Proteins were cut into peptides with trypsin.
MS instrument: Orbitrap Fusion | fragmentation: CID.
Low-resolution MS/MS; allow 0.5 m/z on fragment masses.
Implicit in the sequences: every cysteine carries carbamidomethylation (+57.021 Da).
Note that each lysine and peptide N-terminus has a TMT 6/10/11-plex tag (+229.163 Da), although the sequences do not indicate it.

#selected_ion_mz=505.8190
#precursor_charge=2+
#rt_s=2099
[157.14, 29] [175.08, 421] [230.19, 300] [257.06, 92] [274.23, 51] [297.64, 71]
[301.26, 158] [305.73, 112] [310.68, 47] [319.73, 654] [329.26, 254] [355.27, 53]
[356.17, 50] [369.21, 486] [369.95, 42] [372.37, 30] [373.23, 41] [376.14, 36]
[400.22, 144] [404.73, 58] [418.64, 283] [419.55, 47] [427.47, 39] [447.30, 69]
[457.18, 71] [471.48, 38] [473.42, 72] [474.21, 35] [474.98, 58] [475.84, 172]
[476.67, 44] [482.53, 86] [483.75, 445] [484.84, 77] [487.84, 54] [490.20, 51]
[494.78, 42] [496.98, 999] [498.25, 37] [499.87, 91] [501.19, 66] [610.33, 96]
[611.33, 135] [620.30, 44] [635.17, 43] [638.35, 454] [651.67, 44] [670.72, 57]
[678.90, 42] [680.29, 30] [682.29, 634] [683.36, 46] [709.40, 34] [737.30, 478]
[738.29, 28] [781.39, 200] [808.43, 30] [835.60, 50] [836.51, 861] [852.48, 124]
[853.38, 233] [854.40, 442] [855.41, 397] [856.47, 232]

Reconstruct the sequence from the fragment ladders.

The precursor has m/z 505.8190 and charge 2+, which gives a neutral mass of 1009.623 Da.

y-ion series, C-terminus onward, starting at 19.018 (water plus a proton):
y1 175.08: +156.06 = R
y2 274.23: +99.15 = V
y3 373.23: +99.00 = V
y5 611.33: +238.10 = tentatively H + T, order unknown
y6 682.29: +70.96 = A
Final y -> MH+: 328.34 = V with the terminal +229.16

b series, read from the N-terminus, beginning at a proton (1.007):
b1 329.26: +328.25 = V with the terminal +229.16
b2 400.22: +70.96 = A
b4 638.35: +238.13 = tentatively H + T, order unknown
b5 737.30: +98.95 = V
b6 836.51: +99.21 = V
MH+ - H2O - last b ion: 156.11 = R

Sequence with mass gaps: VA[238.13 Da]VVR.

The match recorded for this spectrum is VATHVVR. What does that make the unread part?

238.13 = TH (calculated 238.107)
Peptide mass: 1009.624 Da (calculated).

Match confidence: 0.99
Labelled peaks: {"y1-H2O": 157.14, "y1": 175.08, "y2-NH3": 257.06, "y2": 274.23, "a1": 301.26, "b4++": 319.73, "b1": 329.26, "y3-H2O": 355.27, "b5++": 369.21, "y3": 373.23, "b2": 400.22, "b6++": 418.64, "precursor-H2O++": 496.98, "a4": 610.33, "y5": 611.33, "b4-H2O": 620.30, "b4": 638.35, "y6": 682.29, "y6 M+1": 683.36, "a5": 709.40, "b5": 737.30, "b5 M+1": 738.29, "b6": 836.51}